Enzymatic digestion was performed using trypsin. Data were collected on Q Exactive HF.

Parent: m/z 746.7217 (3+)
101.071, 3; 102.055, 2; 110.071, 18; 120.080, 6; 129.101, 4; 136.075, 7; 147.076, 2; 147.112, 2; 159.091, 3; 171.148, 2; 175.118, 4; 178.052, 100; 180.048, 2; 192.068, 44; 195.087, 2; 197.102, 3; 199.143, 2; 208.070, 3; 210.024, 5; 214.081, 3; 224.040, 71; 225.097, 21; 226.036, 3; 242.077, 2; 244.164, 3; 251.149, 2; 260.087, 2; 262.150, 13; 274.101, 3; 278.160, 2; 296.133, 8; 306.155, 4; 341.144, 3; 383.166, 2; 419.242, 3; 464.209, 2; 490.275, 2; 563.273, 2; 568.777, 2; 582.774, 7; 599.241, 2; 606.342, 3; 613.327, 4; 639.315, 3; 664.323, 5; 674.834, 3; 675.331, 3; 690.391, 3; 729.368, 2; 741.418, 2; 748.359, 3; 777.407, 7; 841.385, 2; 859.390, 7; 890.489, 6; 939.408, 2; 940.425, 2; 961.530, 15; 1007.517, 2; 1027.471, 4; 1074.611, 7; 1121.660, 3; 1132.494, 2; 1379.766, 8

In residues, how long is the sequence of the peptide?
It contains 21 residues.

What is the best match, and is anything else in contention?
1. SHASSEFIPAHIAILTVSDSR (confidence 99%)

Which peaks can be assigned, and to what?
imm E 102.055
imm H 110.071
imm F 120.080
y1 175.118
a2 197.102
b2 225.097
y2 262.150
b3 296.133
internal PAH 306.155
b4 383.166
internal IPAH 419.242
y4 464.209
internal PAHIA 490.275
y5 563.273
b11++ 582.774
b6 599.241
y11++ 606.342
b12++ 639.315
y6 664.323
b13++ 674.834
b13++ isotope 675.331
y13++ 690.391
y7 777.407
b8-H2O 841.385
b8 859.390
y8 890.489
y9 961.530
b10 1027.471
y10 1074.611
y13 1379.766

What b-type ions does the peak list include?
b2, b3, b4, b6, b8, b10, b11, b12 and b13.

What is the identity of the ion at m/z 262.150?
mz=262.150; ion=y2; description=the last 2 residues (SR), charge 1+

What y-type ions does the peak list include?
y1, y2, y4, y5, y6, y7, y8, y9, y10, y11 and y13.